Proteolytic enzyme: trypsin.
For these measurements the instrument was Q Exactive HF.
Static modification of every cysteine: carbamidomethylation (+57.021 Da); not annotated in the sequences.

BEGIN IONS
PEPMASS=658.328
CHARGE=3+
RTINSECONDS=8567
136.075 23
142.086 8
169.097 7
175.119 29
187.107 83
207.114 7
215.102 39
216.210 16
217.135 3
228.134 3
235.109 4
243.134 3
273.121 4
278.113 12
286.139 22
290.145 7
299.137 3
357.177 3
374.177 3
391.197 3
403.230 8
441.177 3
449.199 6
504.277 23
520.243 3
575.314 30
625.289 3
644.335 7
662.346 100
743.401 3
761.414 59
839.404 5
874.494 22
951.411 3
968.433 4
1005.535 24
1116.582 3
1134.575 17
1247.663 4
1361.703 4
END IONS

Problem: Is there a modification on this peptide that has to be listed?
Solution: No modifications to list.

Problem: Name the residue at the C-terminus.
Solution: R, arginine.

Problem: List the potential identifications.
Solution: DVAYYNLEMLVSATLDR
P(correct): 99%

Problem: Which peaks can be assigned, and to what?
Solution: 662.346 y6+, 187.107 a2+, 761.414 y7+, 215.102 b2+, 575.314 y5+, 175.119 y1+, 1005.535 y9+, 136.075 Imm-Y, 504.277 y4+, 286.139 b3+, 874.494 y8+, 1134.575 y10+, 278.113 int YN, 403.230 y3+, 207.114 int AY-CO, 644.335 y6-H2O+, 290.145 y2+, 449.199 b4+, 273.121 y2-NH3+, 1361.703 y12+, 235.109 int AY, 968.433 b8+, 1247.663 y11+, 228.134 int NL, 441.177 int YYN, 243.134 int LE, 743.401 y7-H2O+, 374.177 int LEM, 357.177 int NLE, 391.197 int YNL, 951.411 b8-NH3+, 520.243 int YNLE

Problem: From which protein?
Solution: Phosphoenolpyruvate carboxylase (ppc, Q8DV10), residues 649 to 665.

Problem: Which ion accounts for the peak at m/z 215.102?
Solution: The signal at m/z 215.102 corresponds to b2+, namely the first 2 residues (DV), charge 1+.